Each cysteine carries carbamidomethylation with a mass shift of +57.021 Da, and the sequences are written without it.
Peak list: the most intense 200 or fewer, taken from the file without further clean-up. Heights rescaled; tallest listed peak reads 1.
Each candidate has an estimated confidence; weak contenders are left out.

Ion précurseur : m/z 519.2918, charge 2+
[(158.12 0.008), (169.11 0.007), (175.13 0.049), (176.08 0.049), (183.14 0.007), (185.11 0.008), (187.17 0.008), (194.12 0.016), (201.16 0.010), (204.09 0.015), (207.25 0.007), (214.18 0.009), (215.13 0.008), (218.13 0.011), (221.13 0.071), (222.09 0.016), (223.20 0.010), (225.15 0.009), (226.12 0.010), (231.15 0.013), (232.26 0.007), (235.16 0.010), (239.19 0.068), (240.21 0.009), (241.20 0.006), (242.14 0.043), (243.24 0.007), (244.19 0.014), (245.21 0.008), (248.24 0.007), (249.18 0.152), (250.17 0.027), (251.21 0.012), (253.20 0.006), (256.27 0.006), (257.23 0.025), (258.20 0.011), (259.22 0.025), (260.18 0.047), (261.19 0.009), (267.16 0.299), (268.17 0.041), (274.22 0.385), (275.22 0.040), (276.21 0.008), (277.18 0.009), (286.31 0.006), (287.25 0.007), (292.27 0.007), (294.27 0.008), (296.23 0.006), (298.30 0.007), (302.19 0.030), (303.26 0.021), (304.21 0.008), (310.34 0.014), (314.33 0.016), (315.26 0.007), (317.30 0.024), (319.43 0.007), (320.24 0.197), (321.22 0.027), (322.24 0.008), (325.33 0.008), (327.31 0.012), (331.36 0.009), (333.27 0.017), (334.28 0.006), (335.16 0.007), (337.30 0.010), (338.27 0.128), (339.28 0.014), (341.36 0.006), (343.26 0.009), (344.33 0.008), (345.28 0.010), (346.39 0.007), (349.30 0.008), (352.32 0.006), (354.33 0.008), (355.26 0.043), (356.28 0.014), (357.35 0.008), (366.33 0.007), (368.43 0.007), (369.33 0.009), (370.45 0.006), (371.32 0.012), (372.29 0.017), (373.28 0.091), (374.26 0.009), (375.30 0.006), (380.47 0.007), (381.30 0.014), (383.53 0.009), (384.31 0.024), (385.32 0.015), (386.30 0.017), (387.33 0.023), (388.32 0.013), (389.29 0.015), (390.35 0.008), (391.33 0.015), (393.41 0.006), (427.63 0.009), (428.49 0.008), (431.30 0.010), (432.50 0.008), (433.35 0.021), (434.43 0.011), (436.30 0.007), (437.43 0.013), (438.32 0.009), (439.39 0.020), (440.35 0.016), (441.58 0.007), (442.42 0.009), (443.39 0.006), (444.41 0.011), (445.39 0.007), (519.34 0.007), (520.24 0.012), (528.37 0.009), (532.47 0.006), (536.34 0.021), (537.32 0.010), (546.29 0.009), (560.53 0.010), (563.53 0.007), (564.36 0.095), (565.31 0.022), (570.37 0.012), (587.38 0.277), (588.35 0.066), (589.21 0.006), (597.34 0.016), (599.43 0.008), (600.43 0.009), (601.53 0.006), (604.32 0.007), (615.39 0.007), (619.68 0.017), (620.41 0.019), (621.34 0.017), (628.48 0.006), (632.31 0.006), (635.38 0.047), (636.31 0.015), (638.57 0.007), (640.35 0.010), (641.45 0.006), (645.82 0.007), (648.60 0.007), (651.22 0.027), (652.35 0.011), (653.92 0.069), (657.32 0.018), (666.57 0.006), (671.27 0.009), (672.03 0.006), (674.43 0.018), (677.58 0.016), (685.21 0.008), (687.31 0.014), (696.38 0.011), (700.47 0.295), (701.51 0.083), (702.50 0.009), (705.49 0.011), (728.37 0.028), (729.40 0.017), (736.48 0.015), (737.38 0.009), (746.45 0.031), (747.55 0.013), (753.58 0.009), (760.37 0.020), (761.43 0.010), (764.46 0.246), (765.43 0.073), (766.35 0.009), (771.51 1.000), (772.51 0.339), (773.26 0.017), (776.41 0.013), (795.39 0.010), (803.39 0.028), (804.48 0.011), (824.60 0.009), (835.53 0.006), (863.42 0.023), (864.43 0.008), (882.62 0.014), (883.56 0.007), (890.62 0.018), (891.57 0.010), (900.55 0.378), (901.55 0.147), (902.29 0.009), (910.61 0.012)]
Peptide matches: {"HEALIAEVR": 0.99}
Formula: C45H76N14O14
Matched intensity: 66%
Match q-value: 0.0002
Protein match: Fructose-1,6-bisphosphatase (B9G79_09485, A0A1Z3N8K7)
Organism: Bdellovibrio bacteriovorus
Assigned peaks: 175.13 y_1 | 239.19 a_2 | 249.18 b_2-18 | 257.23 y_2-17 | 267.16 b_2 | 274.22 y_2 | 320.24 b_3-18 | 338.27 b_3 | 433.35 b_4-18 | 536.34 a_5 | 564.36 b_5 | 565.31 b_5 M+1 | 587.38 y_5 | 588.35 y_5 M+1 | 635.38 b_6 | 636.31 b_6 M+1 | 700.47 y_6 | 701.51 y_6 M+1 | 746.45 b_7-18 | 747.55 b_7-18 M+1 | 764.46 b_7 | 765.43 b_7 M+1 | 771.51 y_7 | 772.51 y_7 M+1 | 863.42 b_8 | 864.43 b_8 M+1 | 900.55 y_8 | 901.55 y_8 M+1

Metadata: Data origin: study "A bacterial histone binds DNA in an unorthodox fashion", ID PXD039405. Sample details: organism: Bdellovibrio bacteriovorus; material: cells; extract: sucrose gradient top fraction (soluble cytosolic proteins); method: LTQ Orbitrap Velos, CID, 120 min stepped gradient. Digested with trypsin. Fragmentation = CID. Fragment masses are of low resolution, good to about 0.5 m/z.